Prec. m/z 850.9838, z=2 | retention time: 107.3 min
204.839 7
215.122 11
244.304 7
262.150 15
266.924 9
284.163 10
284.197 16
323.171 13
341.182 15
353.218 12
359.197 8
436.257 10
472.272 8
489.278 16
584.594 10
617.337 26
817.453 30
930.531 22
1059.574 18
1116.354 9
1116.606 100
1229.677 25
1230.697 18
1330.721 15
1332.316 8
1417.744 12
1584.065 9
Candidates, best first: {"LGLSTLGELK[Lactyl]QNLSR": "75%"}
Fragment annotation:
ion	m/z
y2	262.150
b3	284.197
b4-H2O	353.218
b5	472.272
y4	489.278
y5	617.337
y6	817.453
y7	930.531
y8	1059.574
y9	1116.606
y10	1229.677
y11	1330.721
y12	1417.744

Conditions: The sample analysed here came from Homo sapiens. Proteins were subjected to digestion with trypsin. MS/MS on Q Exactive HF, fragmentation by HCD.